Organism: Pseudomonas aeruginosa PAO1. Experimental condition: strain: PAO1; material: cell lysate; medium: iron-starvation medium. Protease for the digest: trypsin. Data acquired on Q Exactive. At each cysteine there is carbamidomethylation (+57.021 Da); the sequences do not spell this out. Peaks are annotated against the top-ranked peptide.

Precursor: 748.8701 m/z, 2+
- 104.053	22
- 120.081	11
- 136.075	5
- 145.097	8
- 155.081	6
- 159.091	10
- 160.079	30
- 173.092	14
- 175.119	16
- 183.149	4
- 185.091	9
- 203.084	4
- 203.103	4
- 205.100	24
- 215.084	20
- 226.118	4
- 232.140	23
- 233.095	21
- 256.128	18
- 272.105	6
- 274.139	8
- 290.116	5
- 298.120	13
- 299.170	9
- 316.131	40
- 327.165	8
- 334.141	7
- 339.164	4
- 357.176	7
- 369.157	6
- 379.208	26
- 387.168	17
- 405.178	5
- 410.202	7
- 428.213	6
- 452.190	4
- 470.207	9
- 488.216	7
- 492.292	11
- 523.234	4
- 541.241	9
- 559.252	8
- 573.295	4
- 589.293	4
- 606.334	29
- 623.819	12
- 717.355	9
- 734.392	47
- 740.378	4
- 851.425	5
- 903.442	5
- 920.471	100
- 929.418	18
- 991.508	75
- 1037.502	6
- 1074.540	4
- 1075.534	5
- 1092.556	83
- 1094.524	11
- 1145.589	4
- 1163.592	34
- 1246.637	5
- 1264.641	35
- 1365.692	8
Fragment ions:
175.119,y_1 +R
232.140,y_2 +G
379.208,y_3 +F
492.292,y_4 +L
606.334,y_5 +N
734.392,y_6 +Q
920.471,y_7 +W
991.508,y_8 +A
1092.556,y_9 +T
1163.592,y_10 +A
1264.641,y_11 +T
1365.692,y_12 +T
233.095,b_2 +MT
334.141,b_3 +T
405.178,b_4 +A
903.442,y_7-NH3
1074.540,y_9-H2O
1075.534,y_9-NH3
1145.589,y_10-H2O
573.295,y_10-H2O^2
1246.637,y_11-H2O
623.819,y_11-H2O^2
215.084,b_2-H2O
316.131,b_3-H2O
387.168,b_4-H2O
488.216,b_5-H2O
559.252,b_6-H2O
205.100,a_2
145.097,internal-TA-CO
155.081,internal-TA-H2O
173.092,internal-TA
185.091,internal-TT-H2O
203.103,internal-TT
256.128,internal-TTA-H2O
274.139,internal-TTA
104.053,immonium M
120.081,immonium F
159.091,immonium W
Top candidate: MTTATAWQNLFGR, 0.99
Mods: none | Molecular formula: C66H101N19O19S | Theoretical neutral mass: 1495.7242 Da | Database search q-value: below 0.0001 | Residues the ladder does not order: none